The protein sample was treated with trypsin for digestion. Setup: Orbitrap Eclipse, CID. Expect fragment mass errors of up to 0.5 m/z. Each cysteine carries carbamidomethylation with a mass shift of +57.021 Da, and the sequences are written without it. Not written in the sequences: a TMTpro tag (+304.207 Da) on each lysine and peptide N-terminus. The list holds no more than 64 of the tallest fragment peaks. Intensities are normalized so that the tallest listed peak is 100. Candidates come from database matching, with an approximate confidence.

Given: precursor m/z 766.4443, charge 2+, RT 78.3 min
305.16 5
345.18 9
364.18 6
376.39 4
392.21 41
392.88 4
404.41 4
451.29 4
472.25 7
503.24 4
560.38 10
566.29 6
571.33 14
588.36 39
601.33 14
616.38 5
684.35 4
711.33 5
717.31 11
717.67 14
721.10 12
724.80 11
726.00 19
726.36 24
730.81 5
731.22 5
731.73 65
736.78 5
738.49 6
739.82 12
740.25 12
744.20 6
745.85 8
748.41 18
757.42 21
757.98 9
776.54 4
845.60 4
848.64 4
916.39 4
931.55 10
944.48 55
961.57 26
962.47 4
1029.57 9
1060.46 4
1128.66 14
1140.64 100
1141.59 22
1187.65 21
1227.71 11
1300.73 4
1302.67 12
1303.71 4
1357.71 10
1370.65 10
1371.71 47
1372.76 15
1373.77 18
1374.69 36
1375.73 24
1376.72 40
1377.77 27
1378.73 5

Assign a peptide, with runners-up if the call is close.
SPVPYLPEGLR
Certainty: 99%

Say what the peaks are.
- 345.18: y3+
- 571.33: y5+
- 684.35: y6+
- 944.48: y8+
- 1140.64: y10+
- 392.21: b1+
- 588.36: b3+
- 848.64: b5+
- 961.57: b6+
- 1187.65: b8+
- 1357.71: b10+
- 364.18: a1+
- 560.38: a3+
- 757.42: parent-H2O++
- 962.47: b6+ 13C
- 1141.59: y10+ 13C

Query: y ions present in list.
y3, y5, y6, y8 and y10.